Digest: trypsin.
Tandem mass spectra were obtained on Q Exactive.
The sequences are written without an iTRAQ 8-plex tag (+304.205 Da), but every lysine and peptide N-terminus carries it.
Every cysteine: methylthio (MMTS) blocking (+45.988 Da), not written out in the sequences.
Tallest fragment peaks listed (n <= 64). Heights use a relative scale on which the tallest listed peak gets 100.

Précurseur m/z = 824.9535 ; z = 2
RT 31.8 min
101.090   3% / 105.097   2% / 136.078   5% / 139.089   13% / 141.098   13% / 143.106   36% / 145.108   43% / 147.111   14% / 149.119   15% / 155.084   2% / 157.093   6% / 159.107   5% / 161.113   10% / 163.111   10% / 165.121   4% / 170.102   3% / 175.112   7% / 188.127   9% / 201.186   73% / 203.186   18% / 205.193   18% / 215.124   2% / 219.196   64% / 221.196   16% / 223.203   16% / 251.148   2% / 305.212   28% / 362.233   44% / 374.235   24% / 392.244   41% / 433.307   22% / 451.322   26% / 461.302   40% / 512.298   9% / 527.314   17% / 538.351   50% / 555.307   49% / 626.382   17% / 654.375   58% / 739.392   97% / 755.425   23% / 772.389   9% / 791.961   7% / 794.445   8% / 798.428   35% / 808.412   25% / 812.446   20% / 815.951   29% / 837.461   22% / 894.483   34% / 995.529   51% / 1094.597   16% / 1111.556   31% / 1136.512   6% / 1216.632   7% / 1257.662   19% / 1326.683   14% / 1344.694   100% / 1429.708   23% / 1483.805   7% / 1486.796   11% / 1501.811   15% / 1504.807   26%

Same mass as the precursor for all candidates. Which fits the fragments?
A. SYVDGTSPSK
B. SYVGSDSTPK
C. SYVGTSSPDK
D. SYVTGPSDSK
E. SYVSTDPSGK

D fits best. Matched b and y ions: 9 for A, 8 for B, 9 for C, 13 for D and 7 for E.

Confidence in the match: 99%
Identified fragments: intact tag (305.212); b1 (392.244); y1-18 (433.307); y1 (451.322); a2 (527.314); y2 (538.351); b2 (555.307); a3 (626.382); b3 (654.375); b4 (755.425); b5 (812.446); precursor-18^2 (815.951); y5 (837.461); y6 (894.483); y7 (995.529); y8 (1094.597); b8 (1111.556); y9 (1257.662)